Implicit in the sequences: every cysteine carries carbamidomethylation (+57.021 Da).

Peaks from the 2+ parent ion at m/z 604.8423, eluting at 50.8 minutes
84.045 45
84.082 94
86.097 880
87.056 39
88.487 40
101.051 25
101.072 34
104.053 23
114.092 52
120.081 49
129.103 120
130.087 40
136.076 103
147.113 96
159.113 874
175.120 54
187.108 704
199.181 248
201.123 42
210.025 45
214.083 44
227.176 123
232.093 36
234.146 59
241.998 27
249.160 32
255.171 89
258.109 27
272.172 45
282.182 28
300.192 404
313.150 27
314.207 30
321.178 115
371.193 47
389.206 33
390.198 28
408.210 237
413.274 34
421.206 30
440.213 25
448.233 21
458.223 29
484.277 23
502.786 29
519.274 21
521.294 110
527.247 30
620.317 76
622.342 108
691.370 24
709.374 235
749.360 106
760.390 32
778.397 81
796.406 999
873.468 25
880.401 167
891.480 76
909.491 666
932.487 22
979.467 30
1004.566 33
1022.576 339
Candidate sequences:
* SVILSSTLSSSK (confidence 99%)
Modifications: none
Molecular formula: C51H93N13O20
Theoretical neutral mass: 1207.6660 Da
Error: +3.4 ppm
Backbone bonds with an ion: 10 of 11
Organism: Segatella baroniae
Assignments:
84.082  imm. K-NH3
86.097  imm. L/I
129.103  y1-H2O
130.087  y1-NH3
147.113  y1
159.113  a2
187.108  b2
199.181  IL-CO internal
201.123  LS internal
227.176  IL internal
234.146  y2
282.182  b3-H2O
300.192  b3
314.207  ILS internal
321.178  y3
389.206  LSST internal
390.198  y4-H2O
408.210  y4
413.274  b4
502.786  y10-H2O(2+)
521.294  y5
622.342  y6
691.370  y7-H2O
709.374  y7
778.397  y8-H2O
796.406  y8
891.480  y9-H2O
909.491  y9
1004.566  y10-H2O
1022.576  y10

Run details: Organism of origin: Segatella baroniae B14. Sample details: strain: B14; material: cells; medium: M2-B. For digestion, trypsin was used. Fragmentation: HCD; instrument: Q Exactive HF.